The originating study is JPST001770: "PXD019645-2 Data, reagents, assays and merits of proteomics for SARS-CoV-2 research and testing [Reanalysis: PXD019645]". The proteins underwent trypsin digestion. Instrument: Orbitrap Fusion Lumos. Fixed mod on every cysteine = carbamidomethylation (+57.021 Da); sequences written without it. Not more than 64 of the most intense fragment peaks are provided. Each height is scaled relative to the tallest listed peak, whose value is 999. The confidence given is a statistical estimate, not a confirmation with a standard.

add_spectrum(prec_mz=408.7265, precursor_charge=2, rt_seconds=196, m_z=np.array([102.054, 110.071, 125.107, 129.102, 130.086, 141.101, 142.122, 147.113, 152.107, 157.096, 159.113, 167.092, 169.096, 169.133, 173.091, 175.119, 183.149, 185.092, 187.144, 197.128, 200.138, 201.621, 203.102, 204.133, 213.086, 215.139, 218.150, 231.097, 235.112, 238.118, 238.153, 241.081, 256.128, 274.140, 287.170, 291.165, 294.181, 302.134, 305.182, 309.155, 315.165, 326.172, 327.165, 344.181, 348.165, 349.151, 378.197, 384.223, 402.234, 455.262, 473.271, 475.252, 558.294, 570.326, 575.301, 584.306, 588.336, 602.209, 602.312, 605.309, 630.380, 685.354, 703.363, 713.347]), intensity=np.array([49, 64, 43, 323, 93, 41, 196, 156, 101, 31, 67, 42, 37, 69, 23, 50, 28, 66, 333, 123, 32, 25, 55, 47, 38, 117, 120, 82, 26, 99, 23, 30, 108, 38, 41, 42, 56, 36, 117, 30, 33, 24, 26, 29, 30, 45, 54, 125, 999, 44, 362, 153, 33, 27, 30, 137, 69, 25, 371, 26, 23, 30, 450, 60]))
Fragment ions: 147.113 y1, 218.150 y2, 305.182 y3, 402.234 y4, 201.621 y4++, 473.271 y5, 602.312 y6, 703.363 y7, 215.139 b2, 344.181 b3, 129.102 y1-H2O, 130.086 y1-NH3, 200.138 y2-H2O, 287.170 y3-H2O, 384.223 y4-H2O, 455.262 y5-H2O, 584.306 y6-H2O, 685.354 y7-H2O, 197.128 b2-H2O, 326.172 b3-H2O, 187.144 a2, 141.101 internal AP-CO, 157.096 internal PS-CO, 169.096 internal AP, 185.092 internal PS, 203.102 internal TE-CO, 213.086 internal TE-H2O, 231.097 internal TE, 238.118 internal APS-H2O, 256.128 internal APS, 302.134 internal TEA, 327.165 internal APSA, 102.054 Imm-E
Top candidate: LTEAPSAK, 0.99
Modifications: none; Molecular formula: C35H61N9O13; Precursor error: -0.5 ppm; Explained intensity: 75%; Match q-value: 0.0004; Residues the ladder does not order: none